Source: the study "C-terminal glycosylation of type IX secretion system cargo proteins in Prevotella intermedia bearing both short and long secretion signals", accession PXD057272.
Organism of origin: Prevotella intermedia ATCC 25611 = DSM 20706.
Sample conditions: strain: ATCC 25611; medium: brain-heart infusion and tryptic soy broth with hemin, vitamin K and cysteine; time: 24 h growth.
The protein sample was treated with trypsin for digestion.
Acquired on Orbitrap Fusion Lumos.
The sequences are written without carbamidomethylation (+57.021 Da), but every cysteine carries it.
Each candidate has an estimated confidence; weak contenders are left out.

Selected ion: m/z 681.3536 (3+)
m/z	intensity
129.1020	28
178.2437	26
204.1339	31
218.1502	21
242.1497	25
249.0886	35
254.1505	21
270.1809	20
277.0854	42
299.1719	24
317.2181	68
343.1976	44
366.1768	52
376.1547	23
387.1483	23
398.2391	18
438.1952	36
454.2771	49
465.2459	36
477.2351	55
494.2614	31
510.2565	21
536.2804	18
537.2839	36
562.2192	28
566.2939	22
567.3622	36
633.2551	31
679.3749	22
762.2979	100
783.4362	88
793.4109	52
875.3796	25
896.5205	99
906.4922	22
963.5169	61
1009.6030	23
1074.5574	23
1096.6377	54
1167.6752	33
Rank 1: M[+15.9949]EVDAAELASLLTDLHVAK
Assignment confidence: very high, 99%
Modified residues: oxidation on M1
Calculated monoisotopic mass: 2041.0402 Da
Error: -0.6 ppm
Backbone bonds with an ion: 14 of 18
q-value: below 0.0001
Source protein: SusE outer membrane protein domain-containing protein (CTI16_01185, A0AAJ3RIB7)
Location: 100-118
Measured neutral mass: 2041.039 Da
Residues the ladder does not order: M1-E2, D4-A5, T13-D14, A18-K19
Peak labels:
mz,ion
218.1502,y2
317.2181,y3
454.2771,y4
567.3622,y5
783.4362,y7
896.5205,y8
1009.6030,y9
1096.6377,y10
1167.6752,y11
277.0854,b2
376.1547,b3
562.2192,b5
633.2551,b6
762.2979,b7
875.3796,b8
129.1020,y1-H2O
249.0886,a2
366.1768,int. DLH
387.1483,int. DAAE
465.2459,int. DLHV